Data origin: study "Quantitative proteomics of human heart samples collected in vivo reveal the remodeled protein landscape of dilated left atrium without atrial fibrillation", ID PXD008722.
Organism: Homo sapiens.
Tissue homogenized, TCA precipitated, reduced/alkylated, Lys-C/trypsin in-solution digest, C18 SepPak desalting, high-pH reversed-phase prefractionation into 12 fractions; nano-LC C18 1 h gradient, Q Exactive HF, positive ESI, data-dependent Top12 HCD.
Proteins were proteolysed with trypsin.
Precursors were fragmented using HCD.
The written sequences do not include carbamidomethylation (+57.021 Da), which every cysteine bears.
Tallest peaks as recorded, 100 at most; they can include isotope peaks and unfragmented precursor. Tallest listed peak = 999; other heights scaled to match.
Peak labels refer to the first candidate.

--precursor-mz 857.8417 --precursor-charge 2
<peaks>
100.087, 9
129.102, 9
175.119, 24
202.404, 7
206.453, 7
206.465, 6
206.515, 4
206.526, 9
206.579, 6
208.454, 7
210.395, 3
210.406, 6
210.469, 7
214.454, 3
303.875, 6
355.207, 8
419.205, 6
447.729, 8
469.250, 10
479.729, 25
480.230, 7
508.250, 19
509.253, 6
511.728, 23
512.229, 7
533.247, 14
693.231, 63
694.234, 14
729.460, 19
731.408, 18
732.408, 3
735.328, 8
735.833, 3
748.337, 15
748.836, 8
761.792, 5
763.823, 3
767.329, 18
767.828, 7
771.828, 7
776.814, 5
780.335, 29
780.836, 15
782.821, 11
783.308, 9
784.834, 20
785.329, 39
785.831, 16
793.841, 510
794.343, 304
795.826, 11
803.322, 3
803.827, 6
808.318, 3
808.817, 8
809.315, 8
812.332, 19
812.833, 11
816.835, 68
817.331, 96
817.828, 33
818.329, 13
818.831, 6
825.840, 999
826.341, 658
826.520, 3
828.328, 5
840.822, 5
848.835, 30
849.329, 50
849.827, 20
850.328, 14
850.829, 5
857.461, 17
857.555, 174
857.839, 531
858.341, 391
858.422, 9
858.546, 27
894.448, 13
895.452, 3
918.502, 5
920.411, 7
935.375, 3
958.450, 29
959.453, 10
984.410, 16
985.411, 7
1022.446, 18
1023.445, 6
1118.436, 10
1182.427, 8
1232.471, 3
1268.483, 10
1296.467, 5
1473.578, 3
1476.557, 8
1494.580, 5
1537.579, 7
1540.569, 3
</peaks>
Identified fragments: y1 175.119; y3-CH4SO 355.207; y3 419.205; y4-CH4SO 469.250; y8-CH4SO(2+) 479.729; y8-CH4SO(2+)+i 480.230; y8(2+) 511.728; y8(2+)+i 512.229; y4 533.247; b5 693.231; b5+i 694.234; precursor-CH4SO(2+) 825.840; precursor-CH4SO(2+)+i 826.341; precursor-H2O(2+) 848.835; precursor-NH3(2+) 849.329; precursor-NH3(2+)+i 849.827; precursor-NH3(2+)+2i 850.328; precursor-NH3(2+)+3i 850.829; precursor(2+) 857.839; precursor(2+)+i 858.341; y8-CH4SO 958.450; y8-CH4SO+i 959.453; y8 1022.446; y8+i 1023.445; b9-CH4SO 1118.436; b9 1182.427; b10-CH4SO 1232.471; a10 1268.483; b10 1296.467; b12-CH4SO 1476.557; b12 1540.569
Possible sequences: {"KCCEDGM(+15.99)RENPM(+15.99)R": "90%"}
Molecular formula: C63H107N23O25S4 | Calculated monoisotopic mass: 1713.6691 Da | Precursor error: -0.2 ppm | Share of listed intensity explained: 63% | Cleavages seen: 4 of 12 | Measured neutral mass: 1713.669 Da | Residues whose order the peaks leave open: K1-D5, G6-E9, P11-M12